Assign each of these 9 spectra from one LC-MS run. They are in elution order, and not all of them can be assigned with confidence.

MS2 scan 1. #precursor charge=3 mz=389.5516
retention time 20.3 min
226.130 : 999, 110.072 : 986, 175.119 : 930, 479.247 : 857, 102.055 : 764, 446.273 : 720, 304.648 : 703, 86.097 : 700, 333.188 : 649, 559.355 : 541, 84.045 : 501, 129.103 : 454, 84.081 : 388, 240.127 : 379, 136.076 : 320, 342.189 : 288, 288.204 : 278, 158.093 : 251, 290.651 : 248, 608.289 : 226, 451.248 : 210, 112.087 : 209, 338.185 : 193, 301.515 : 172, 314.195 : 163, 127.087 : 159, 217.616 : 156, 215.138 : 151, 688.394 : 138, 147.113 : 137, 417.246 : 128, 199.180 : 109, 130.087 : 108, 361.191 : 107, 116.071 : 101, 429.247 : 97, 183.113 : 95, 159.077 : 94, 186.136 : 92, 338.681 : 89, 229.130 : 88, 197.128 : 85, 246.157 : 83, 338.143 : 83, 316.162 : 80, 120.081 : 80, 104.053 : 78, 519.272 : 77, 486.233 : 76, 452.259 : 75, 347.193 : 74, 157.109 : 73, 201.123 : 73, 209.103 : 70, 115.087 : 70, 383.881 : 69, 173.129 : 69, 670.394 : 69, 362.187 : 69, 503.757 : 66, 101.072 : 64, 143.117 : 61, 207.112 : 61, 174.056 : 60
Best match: (cam)-RQHELLSAR 70%
Peak identities:
imm(H) 110.072
y1 175.119
b3 479.247
imm(E) 102.055
y4 446.273
b4^2+ 304.648
imm(L/I) 86.097
y3 333.188
y5 559.355
imm(E-H2O) 84.045
b3^2+ 240.127
b2 342.189
y1-NH3 158.093
b4 608.289
a3 451.248
imm(R-NH3) 112.087
a2 314.195
y6 688.394
b5^2+ 361.191
y4-NH3 429.247
internal LS-H2O 183.113
internal SA 159.077
a1 186.136
y2-NH3 229.130
y2 246.157
y3-NH3 316.162
y1-H2O 157.109
internal LS 201.123
internal LS-CO 173.129
y6-H2O 670.394
imm(Q) 101.072

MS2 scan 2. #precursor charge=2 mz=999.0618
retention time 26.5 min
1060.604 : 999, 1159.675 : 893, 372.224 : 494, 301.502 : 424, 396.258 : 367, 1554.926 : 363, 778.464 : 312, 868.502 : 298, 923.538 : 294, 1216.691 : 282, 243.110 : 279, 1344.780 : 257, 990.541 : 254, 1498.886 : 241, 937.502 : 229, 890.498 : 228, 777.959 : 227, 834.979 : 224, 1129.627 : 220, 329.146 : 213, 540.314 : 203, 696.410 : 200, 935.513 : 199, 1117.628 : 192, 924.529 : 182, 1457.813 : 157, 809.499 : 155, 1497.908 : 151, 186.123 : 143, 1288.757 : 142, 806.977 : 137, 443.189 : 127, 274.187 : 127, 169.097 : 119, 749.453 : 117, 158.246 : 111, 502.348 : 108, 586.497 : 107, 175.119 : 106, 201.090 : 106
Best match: AEQNPLK(cam)VHNLRPAPGAK 65%; AEQNPLKVH(cam)NLRPAPGAK 5%
These differ only in where the modification sits.
Peak identities, taking the likeliest candidate:
y10 1060.604
y11 1159.675
y4 372.224
internal PLK(cam) 396.258
y14 1554.926
y14^2+ 13C 778.464
y9 923.538
internal QN 243.110
y12 1344.780
precursor-NH3^2+ 990.541
b8 937.502
b16^2+ 890.498
y14^2+ 777.959
y15^2+ 834.979
b3 329.146
y6 540.314
y7 696.410
b12 1457.813
y8 809.499
b4 443.189
internal PA 169.097
b2 201.090

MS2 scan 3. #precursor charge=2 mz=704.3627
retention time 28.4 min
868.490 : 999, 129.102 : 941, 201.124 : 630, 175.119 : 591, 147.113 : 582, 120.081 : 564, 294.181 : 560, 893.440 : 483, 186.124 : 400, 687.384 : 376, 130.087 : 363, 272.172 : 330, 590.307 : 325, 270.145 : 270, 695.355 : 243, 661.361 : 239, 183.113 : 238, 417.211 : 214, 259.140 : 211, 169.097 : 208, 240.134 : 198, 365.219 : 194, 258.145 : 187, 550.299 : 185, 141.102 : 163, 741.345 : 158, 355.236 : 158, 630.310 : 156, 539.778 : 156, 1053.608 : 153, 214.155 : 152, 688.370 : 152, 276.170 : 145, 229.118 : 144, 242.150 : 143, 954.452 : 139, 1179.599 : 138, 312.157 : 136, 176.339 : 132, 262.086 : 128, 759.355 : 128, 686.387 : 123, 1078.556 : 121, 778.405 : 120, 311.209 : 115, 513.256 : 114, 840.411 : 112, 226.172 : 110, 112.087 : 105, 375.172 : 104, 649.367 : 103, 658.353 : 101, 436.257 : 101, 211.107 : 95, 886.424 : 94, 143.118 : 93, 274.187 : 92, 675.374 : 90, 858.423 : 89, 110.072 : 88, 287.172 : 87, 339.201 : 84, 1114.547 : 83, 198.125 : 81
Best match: EVTK(cam)DEVNAAFK 90%
Modified residues: carbamidomethylation on K4 | Explained intensity: 52% | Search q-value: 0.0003
Peak identities:
y1-H2O 129.102
a2 201.124
y1 147.113
imm(F) 120.081
y2 294.181
y8 893.440
y1-NH3 130.087
y10^2+ 590.307
precursor-H2O^2+ 695.355
y3 365.219
y5 550.299
b6-H2O 741.345
b5 630.310
y9^2+ 539.778
y2-H2O 276.170
b2 229.118
b8-H2O 954.452
y10 1179.599
b3-H2O 312.157
b6 759.355
y9 1078.556
y7 778.405
b9-H2O^2+ 513.256
b7-H2O 840.411
y6 649.367
y4 436.257
b2-H2O 211.107
b7 858.423
internal TK(cam) 287.172
b10 1114.547

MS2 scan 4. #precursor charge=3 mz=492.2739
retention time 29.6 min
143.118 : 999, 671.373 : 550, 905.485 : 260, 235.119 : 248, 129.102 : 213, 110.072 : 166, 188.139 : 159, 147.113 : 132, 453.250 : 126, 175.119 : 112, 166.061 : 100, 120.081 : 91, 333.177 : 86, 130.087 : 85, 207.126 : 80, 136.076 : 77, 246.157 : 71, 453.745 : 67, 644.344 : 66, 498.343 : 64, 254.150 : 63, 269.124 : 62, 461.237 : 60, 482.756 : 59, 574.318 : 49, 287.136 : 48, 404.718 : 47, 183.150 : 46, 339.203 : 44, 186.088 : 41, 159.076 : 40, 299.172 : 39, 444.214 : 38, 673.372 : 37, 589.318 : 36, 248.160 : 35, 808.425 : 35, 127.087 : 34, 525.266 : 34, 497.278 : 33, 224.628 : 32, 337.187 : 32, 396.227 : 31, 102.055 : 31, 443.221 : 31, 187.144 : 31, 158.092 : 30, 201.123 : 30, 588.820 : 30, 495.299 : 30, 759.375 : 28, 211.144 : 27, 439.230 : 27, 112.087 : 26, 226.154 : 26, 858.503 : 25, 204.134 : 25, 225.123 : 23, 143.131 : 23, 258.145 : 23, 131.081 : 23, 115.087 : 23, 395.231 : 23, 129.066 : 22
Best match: (cam)-IQGTIPHPIQGEK 70%
Peak identities:
a1 143.118
y6 671.373
y8 905.485
internal PH 235.119
y1-H2O 129.102
imm(H) 110.072
y1 147.113
y8^2+ 453.250
y3 333.177
y1-NH3 130.087
internal PH-CO 207.126
y12-NH3^2+ 644.344
internal QGT-H2O 269.124
y4 461.237
y5 574.318
internal QGT 287.136
y7^2+ 404.718
internal IP-CO 183.150
internal PIQ 339.203
internal QG 186.088
internal GT 159.076
b2 299.172
y4-NH3 444.214
y11^2+ 13C 589.318
y7 808.425
internal PIQGE 525.266
internal PIQG 396.227
imm(E) 102.055
y4-H2O 443.221
internal QG-CO 158.092
y11^2+ 588.820
internal IP 211.144
b4-H2O 439.230
y2-H2O 258.145
internal GT-CO 131.081

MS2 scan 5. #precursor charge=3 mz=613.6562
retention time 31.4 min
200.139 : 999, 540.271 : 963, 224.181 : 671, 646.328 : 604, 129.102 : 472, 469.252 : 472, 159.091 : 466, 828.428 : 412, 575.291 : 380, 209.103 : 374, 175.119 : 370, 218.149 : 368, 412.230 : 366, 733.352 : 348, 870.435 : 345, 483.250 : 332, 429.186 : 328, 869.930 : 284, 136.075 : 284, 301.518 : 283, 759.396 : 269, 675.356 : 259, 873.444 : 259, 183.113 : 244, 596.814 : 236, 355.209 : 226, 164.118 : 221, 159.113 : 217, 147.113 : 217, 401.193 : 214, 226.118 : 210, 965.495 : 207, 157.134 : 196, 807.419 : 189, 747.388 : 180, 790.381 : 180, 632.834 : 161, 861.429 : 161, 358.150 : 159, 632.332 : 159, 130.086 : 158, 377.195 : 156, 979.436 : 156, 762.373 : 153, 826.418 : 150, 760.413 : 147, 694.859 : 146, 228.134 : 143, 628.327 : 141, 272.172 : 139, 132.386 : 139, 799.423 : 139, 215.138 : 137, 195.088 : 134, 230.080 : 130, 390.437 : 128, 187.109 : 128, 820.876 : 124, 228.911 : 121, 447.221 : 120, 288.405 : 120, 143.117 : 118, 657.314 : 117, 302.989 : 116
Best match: VSWLRGEHNLAYGHAK via the M+1 peak 99%
Modified residues: none | Explained intensity: 55% | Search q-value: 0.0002
Peak identities:
y2-H2O 200.139
b9^2+ 540.271
y6 646.328
y1-H2O 129.102
imm(W) 159.091
b7 828.428
y5 575.291
y2 218.149
y4 412.230
y15^2+ 13C 870.435
b8^2+ 483.250
internal AYGH 429.186
y15^2+ 869.930
imm(Y) 136.075
y8 873.444
b10^2+ 596.814
y3 355.209
a2 159.113
y1 147.113
b8 965.495
b11^2+ 13C 632.834
y15-NH3^2+ 861.429
internal YGH 358.150
b11^2+ 632.332
y1-NH3 130.086
y14^2+ 826.418
b2 187.109

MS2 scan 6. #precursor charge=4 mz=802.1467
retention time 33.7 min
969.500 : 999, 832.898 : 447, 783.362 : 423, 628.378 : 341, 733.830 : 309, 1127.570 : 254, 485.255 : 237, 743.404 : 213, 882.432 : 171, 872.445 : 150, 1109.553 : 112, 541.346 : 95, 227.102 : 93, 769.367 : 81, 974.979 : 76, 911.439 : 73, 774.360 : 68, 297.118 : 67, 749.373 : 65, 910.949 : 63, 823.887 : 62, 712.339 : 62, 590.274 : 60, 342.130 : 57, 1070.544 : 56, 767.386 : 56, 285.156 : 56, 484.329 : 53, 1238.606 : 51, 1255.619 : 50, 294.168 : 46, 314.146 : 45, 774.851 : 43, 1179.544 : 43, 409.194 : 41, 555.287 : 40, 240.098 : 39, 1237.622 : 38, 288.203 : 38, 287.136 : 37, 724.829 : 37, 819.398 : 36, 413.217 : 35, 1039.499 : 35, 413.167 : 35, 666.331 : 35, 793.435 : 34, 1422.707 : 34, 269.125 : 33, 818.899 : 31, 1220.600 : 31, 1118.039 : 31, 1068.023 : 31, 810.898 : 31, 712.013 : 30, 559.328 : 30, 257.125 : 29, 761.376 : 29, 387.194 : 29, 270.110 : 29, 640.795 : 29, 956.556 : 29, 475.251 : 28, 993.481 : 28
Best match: HRDKETPEADTGEVVVGQQGTPEDSGPVLR via the M+2 peak 99%
Modified residues: none | Explained intensity: 89% | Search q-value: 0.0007
Peak identities:
y9 969.500
b15^2+ 832.898
b14^2+ 783.362
y6 628.378
b13^2+ 733.830
y11 1127.570
y9^2+ 485.255
y7 743.404
b16^2+ 882.432
y8 872.445
y11-H2O 1109.553
y5 541.346
internal PE 227.102
b18^2+ 974.979
b14-H2O^2+ 774.360
b6-H2O 749.373
b17^2+ 910.949
b15-H2O^2+ 823.887
y14-NH3^2+ 712.339
b10^2+ 590.274
internal PED 342.130
y10 1070.544
b6 767.386
internal VGQ 285.156
y4 484.329
y12-NH3 1238.606
y12 1255.619
b2 294.168
internal GQQ 314.146
b14-NH3^2+ 774.851
b10 1179.544
b3 409.194
y11-H2O^2+ 555.287
y12-H2O 1237.622
y2 288.203
internal QGT 287.136
b13-H2O^2+ 724.829
internal VGQQ 413.217
internal PEAD 413.167
b5 666.331
y14-H2O 1422.707
internal QGT-H2O 269.125
b21^2+ 1118.039
b20^3+ 712.013
internal QQ 257.125
b11^2+ 640.795
b8 993.481

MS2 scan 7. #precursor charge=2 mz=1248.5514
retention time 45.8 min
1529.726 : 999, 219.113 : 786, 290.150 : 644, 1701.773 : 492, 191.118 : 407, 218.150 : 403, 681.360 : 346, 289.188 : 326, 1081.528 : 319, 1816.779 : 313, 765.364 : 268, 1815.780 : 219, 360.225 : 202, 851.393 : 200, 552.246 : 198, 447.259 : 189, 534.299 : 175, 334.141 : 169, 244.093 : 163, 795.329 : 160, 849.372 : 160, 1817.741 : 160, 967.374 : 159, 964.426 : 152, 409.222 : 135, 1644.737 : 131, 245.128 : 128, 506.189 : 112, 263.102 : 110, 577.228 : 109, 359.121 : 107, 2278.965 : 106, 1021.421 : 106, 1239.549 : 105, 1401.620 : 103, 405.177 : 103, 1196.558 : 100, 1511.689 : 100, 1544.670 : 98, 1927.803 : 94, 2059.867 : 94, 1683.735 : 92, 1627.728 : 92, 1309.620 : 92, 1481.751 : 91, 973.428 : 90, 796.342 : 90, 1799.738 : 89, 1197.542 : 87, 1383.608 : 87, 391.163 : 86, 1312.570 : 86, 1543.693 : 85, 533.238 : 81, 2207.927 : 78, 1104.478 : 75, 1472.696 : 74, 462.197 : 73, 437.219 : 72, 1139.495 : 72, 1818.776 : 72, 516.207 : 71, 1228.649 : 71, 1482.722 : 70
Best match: FAAFDQDGN(deam)GYIDREDFSSAAAK 99%
Modified residues: deamidation on N9 | Explained intensity: 83% | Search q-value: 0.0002
Peak identities:
y14 1529.726
b2 219.113
b3 290.150
y16 1701.773
a2 191.118
y2 218.150
y7 681.360
y3 289.188
y10 1081.528
y17 1816.779
y14^2+ 765.364
b16 1815.780
y4 360.225
y16^2+ 851.393
b5 552.246
y5 447.259
internal AFD 334.141
internal DQ 244.093
b7 795.329
b9 967.374
y18-NH3^2+ 964.426
a4 409.222
y15 1644.737
internal FDQD 506.189
internal FD 263.102
internal DQD 359.121
b21 2278.965
y19-H2O^2+ 1021.421
precursor-H2O^2+ 1239.549
internal AAFD 405.177
y11 1196.558
y14-H2O 1511.689
y18-NH3 1927.803
y19 2059.867
y16-H2O 1683.735
y15-NH3 1627.728
y12 1309.620
internal FDQ 391.163
b20 2207.927
b20^2+ 1104.478
y13 1472.696
internal AFDQ 462.197
b4 437.219
y21^2+ 1139.495
internal DRED 516.207

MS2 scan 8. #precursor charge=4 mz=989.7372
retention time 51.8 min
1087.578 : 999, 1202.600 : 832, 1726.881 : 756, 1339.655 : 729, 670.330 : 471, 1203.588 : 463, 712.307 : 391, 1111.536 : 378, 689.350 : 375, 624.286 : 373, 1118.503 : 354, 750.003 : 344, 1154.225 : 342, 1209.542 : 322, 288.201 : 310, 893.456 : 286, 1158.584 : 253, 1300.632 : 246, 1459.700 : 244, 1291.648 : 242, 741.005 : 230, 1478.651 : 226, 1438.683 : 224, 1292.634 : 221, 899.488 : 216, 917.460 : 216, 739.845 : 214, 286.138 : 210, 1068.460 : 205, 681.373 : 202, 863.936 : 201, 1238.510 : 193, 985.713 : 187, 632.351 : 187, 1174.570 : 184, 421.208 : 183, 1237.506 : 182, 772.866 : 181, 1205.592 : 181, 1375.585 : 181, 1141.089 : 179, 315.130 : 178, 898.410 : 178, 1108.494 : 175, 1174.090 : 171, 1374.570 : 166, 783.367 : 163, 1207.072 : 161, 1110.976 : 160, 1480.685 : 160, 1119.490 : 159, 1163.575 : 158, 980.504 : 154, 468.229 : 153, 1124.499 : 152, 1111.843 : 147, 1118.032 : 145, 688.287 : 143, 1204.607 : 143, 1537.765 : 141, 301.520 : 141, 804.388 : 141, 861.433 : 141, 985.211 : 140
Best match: WATHGAPSDENAHPHLSPDNLVAVVHN(deam)GIIDNASELR via the M+1 peak 90%
Modified residues: deamidation on N27 | Explained intensity: 42%
Peak identities:
y10 1087.578
y11 1202.600
y12 1339.655
y12^2+ 670.330
b20^3+ 712.307
y6 689.350
b6 624.286
b21^3+ 750.003
b23^2+ 1209.542
y2 288.201
y8 917.460
internal N(deam)GI 286.138
b12 13C 1238.510
b12 1237.506
y22^2+ 1174.090
b13 1374.570
b21^2+ 1124.499
y14 1537.765
y7 804.388
precursor-NH3^4+ 985.211

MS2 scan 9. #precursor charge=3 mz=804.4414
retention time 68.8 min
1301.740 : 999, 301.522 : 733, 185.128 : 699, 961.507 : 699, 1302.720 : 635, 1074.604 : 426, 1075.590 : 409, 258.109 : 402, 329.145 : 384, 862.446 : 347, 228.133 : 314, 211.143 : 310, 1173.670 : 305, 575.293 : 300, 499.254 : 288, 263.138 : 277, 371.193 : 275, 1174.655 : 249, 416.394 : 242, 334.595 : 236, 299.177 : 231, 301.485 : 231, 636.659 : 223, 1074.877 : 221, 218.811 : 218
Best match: ALADAGVAAEQIGAVIVSTVSH(cam)FK 35%
Peak identities:
y12 1301.740
b2 185.128
y8 961.507
y9 1074.604
internal EQ 258.109
internal AEQ 329.145
y7 862.446
internal AGV 228.133
y10 1173.670
y4 575.293
b6 499.254
b4 371.193

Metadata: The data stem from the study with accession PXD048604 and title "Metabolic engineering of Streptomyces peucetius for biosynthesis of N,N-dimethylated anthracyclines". Sample from Streptomyces peucetius subsp. caesius. The industrial Streptomyces peucetius strain G001 was engineered with aclarubicin and rhodomycin pathway genes and a dnrS deletion to produce N,N-dimethylated anthracyclines. Label-free quantitative proteomics of the engineered strain MAG304, grown in E1 medium and harvested after 2, 3 or 4 days, was used to check whether the P450 DoxA is abundant enough. Digestion protease: trypsin. Tandem mass spectra were obtained on Q Exactive HF by means of HCD fragmentation.